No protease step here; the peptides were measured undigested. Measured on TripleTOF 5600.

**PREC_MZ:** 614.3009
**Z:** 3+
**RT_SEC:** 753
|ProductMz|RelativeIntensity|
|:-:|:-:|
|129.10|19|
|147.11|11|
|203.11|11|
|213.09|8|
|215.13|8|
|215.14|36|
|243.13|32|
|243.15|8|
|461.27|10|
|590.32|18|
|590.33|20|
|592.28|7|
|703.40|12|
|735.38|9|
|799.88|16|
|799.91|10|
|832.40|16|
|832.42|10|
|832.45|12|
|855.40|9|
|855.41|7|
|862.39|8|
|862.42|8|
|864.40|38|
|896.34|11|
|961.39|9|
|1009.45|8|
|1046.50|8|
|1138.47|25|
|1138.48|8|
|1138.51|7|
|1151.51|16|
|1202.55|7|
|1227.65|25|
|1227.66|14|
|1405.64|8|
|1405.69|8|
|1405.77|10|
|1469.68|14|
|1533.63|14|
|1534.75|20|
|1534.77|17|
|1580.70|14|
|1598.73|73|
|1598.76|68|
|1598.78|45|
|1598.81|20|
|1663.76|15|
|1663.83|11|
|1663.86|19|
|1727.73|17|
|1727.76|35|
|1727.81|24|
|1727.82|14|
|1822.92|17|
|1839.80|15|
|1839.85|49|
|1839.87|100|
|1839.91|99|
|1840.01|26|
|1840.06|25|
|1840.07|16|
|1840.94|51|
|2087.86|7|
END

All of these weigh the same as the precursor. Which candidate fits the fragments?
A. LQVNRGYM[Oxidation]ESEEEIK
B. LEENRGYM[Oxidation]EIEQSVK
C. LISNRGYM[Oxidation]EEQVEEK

Answer: B

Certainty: almost certain, 99%
Explained peaks:
147.11,y1
461.27,y4
590.32,y5
703.40,y6
832.45,y7
1469.68,y12
1598.76,y13
799.88,y13 2+
1727.81,y14
864.40,y14 2+
243.13,b2
862.39,b7
1009.45,b8
1138.48,b9
129.10,y1-H2O
1534.75,y13-CH4SO
855.40,y14-H2O 2+
215.14,a2